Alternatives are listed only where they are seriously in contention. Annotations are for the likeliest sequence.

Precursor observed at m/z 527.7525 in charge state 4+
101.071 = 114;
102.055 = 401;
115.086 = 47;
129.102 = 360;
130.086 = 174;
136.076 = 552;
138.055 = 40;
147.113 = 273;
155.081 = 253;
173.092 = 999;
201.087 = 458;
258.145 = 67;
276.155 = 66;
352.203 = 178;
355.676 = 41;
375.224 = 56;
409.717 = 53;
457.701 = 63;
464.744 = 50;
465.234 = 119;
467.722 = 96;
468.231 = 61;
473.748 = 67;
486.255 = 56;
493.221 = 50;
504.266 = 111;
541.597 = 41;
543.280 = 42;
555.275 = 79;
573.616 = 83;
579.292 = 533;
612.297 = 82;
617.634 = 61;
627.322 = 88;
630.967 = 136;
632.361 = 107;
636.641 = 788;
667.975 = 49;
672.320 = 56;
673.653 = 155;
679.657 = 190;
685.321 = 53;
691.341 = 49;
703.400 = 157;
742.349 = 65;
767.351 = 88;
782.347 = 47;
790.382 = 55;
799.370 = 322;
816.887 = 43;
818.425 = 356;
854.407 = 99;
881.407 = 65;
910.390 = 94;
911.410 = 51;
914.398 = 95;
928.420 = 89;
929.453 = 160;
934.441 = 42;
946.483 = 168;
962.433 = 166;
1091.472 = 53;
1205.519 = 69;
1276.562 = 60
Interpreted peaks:
mz,ion
147.113,y1+ +K
276.155,y2+ +E
375.224,y3+ +V
504.266,y4+ +E
632.361,y5+ +K
703.400,y6+ +A
352.203,y6++
818.425,y7+ +D
409.717,y7++
946.483,y8+ +Q
473.748,y8++
555.275,y9++ +Y
612.297,y11++ +GG
541.597,y14+++ +REN
579.292,y15+++ +L
617.634,y16+++ +D
636.641,y17+++ +G
679.657,y18+++ +E
201.087,b2+ +AE
129.102,y1-H2O+
130.086,y1-NH3+
258.145,y2-H2O+
486.255,y4-H2O+
929.453,y8-NH3+
464.744,y8-H2O++
465.234,y8-NH3++
173.092,a2+
101.071,imm(Q)
102.055,imm(E)
136.076,imm(Y)
Peptide matches:
1. AEGDLRENGGYQDAKEVEK (confident, 99%)
Mods: none; Molecular formula: C87H138N26O35; Calculated mass: 2106.9818 Da; Intensity explained: 71%; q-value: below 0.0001; Protein: GreA/GreB family elongation factor (Amuc_0531, B2UNZ9); Residues: 493-511; Observed mass: 2106.981 Da; Order not fixed by the main ion series: R6-N8

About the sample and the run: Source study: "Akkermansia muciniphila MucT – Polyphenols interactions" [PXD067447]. Organism: Akkermansia muciniphila ATCC BAA-835. The sample was digested using trypsin. Peptides were fragmented with HCD and the spectra were recorded on Orbitrap Exploris 480.